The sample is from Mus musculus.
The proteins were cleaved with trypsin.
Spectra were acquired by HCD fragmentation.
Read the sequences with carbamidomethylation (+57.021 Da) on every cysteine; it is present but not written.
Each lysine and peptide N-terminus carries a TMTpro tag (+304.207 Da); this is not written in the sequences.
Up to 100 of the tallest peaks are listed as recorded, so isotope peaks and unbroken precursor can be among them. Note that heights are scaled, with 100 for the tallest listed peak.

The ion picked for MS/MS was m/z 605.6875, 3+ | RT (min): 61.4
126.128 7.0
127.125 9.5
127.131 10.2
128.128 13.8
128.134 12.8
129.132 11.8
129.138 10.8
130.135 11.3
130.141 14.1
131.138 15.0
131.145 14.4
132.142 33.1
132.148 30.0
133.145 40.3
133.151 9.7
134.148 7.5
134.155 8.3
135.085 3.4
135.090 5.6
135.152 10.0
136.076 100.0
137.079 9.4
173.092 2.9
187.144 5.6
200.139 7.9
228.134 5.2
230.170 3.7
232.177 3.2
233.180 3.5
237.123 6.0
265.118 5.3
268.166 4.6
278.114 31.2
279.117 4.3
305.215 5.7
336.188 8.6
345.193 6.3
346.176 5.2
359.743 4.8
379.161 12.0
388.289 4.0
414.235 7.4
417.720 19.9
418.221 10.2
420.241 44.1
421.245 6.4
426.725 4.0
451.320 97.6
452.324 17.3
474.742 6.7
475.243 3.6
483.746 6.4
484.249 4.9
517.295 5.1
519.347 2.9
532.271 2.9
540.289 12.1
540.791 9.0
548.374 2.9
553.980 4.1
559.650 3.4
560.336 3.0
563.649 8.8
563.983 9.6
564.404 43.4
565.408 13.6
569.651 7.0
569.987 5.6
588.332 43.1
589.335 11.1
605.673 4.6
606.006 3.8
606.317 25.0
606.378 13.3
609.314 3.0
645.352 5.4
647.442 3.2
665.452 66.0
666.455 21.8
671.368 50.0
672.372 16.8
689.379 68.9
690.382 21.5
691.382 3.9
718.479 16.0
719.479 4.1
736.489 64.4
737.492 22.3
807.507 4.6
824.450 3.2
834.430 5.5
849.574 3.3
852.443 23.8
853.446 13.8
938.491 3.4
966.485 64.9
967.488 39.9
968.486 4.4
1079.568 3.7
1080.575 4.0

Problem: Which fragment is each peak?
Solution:
451.320: y1+
564.404: y2+
665.452: y3+
736.489: y4+
849.574: y5+
420.241: b1+
517.295: b2+
588.332: b3+
689.379: b4+
852.443: b5+
966.485: b6+
1079.568: b7+
647.442: y3-H2O+
718.479: y4-H2O+
359.743: y4-H2O++
671.368: b4-H2O+
834.430: b5-H2O+
560.336: a3+
824.450: a5+
938.491: a6+
173.092: int. AT
200.139: int. NI-CO
228.134: int. NI
237.123: int. TY-CO
265.118: int. TY
278.114: int. YN
379.161: int. TYN
136.076: imm(Y)
305.215: intact tag
126.128: reporter ion
127.125: reporter ion
127.131: reporter ion
128.128: reporter ion
128.134: reporter ion
129.132: reporter ion
129.138: reporter ion
130.135: reporter ion
130.141: reporter ion
131.138: reporter ion
131.145: reporter ion
132.142: reporter ion
132.148: reporter ion
133.145: reporter ion
133.151: reporter ion
134.148: reporter ion
134.155: reporter ion
135.152: reporter ion
137.079: imm(Y) isotope
279.117: int. YN isotope
421.245: b1+ isotope
452.324: y1+ isotope
565.408: y2+ isotope
589.335: b3+ isotope
666.455: y3+ isotope
672.372: b4-H2O+ isotope
690.382: b4+ isotope
691.382: b4+ 2nd isotope
719.479: y4-H2O+ isotope
737.492: y4+ isotope
853.446: b5+ isotope
967.488: b6+ isotope
968.486: b6+ 2nd isotope
1080.575: b7+ isotope

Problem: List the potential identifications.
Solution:
1) DPATYNIATLK 99%

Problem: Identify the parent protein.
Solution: DnaJ heat shock protein family (Hsp40) member C13 (Dnajc13, D4AFX7), residues 266 to 276.

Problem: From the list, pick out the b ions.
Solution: b1, b2, b3, b4, b5, b6 and b7.

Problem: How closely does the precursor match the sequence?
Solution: The error is -1.6 ppm relative to the theoretical m/z of 605.6884.